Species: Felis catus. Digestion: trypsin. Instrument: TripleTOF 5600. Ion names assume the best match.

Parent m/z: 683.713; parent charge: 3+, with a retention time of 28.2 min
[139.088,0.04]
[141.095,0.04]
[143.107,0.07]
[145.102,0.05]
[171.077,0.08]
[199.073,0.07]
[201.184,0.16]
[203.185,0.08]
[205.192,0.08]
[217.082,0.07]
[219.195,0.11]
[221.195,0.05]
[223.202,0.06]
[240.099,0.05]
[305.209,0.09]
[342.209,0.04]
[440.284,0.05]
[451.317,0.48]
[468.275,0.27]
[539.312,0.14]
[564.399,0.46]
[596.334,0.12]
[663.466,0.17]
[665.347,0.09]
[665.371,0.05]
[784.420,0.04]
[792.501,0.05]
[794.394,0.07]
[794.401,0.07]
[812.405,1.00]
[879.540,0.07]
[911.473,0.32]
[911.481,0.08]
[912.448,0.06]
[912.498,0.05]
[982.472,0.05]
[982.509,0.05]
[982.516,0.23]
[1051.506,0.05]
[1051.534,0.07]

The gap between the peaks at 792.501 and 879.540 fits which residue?
That is a gap of 87.039, so it matches serine (S) (residue mass 87.032).

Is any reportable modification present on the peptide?
Yes. On the peptide: an iTRAQ 8-plex tag on the N-terminus and an iTRAQ 8-plex tag on K14.

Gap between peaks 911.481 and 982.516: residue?
The distance between the peaks is 71.035, which fits the residue mass of alanine (A), 71.037.

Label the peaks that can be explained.
451.317: y1
564.399: y2
663.466: y3
792.501: y4
879.540: y5
440.284: y5^2+
468.275: b1
539.312: b2
596.334: b3
812.405: b5
911.481: b6
982.516: b7
665.347: b4-H2O
794.401: b5-H2O
1051.534: b8-H2O
217.082: SE internal

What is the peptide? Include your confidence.
[iTRAQ8plex]-YAGSEVASTSEVLK[iTRAQ8plex] [confident, 99%]

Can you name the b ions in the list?
b1, b2, b3, b5, b6 and b7.